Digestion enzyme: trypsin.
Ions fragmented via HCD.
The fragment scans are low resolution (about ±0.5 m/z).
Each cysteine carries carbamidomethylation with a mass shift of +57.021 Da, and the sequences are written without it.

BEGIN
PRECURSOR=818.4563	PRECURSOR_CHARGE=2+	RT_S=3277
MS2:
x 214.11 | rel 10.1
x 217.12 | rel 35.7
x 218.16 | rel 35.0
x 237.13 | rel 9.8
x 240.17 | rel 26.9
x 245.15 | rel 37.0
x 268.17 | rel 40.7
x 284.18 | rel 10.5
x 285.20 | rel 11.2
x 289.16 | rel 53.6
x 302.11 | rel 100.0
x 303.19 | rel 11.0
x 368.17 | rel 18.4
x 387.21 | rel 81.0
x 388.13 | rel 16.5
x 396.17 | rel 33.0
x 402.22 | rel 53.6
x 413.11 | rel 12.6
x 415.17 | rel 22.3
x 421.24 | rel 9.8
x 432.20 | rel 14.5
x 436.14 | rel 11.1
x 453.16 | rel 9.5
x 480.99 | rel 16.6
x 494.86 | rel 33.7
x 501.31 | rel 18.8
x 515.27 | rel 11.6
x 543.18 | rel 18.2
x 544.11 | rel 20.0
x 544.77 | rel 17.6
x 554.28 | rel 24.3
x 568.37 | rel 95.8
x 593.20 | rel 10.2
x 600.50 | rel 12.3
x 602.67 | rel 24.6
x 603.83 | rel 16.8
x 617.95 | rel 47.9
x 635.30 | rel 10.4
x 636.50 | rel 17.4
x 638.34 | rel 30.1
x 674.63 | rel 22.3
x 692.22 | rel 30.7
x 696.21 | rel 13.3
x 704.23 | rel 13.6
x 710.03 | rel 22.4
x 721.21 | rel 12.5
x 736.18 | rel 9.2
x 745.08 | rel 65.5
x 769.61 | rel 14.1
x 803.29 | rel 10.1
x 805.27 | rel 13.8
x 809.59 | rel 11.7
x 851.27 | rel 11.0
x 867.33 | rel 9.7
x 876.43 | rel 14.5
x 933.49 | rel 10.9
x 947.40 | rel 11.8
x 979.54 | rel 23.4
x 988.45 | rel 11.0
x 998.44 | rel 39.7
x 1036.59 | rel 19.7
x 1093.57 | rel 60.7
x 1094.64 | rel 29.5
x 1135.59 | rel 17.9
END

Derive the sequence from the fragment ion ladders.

Precursor m/z 818.4563 at 2+ works out to 1634.898 Da neutral mass.

Take water plus a proton (19.018) as the start and read the y series from the C-terminus:
y2 218.16: +199.14 = a mass that would fit A + K/Q
y3 289.16: +71.00 = A
y4 402.22: +113.06 = L/I
y5 501.31: +99.09 = V
y6 638.34: +137.03 = H
y 979.54: +341.20 = unidentified residues
y 1036.59: +57.05 = G
y 1093.57: +56.98 = G
Step from the final y ion to the whole peptide (MH+): 542.34 = unidentified residues

The b ions, taken from the N-terminus, build up from a proton (1.007):
b2 245.15: +244.14 = a mass that would fit D + E, or F + P, or L/I + M, or M(+15.99) + P
b3 302.11: +56.96 = G
b4 415.17: +113.06 = L/I
b5 543.18: +128.01 = K/Q
b 867.33: +324.15 = unidentified residues
b 998.44: +131.11 = M
b 1135.59: +137.15 = H

Between the cleavages of b 867.33 and y 979.54, by the precursor mass: 209.96 = a mass that would fit L/I + P

From these steps alone: [244.14]GL(K/Q)GG[209.96]MHVLA[199.14]. L = Leu or Ile.

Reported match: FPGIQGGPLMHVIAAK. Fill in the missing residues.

Gap 244.14 -> FP (244.121)
Gap 209.96 -> PL (210.137)
Gap 199.14 -> AK (199.132)
Calculated mass 1634.897 Da; observed 1634.898 Da.

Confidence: firm
Fragment matches:
mz,ion
217.12,a(2)
218.16,y(2)
245.15,b(2)
284.18,b(3)-H2O
289.16,y(3)
302.11,b(3)
387.21,a(4)
402.22,y(4)
415.17,b(4)
501.31,y(5)
515.27,a(5)
543.18,b(5)
568.37,b(11)²⁺
617.95,b(12)²⁺
638.34,y(6)
710.03,b(14)²⁺
745.08,y(15)²⁺
809.59,precursor-H2O²⁺
867.33,b(9)
979.54,y(9)
998.44,b(10)
1036.59,y(10)
1093.57,y(11)
1094.64,y(11)+i
1135.59,b(11)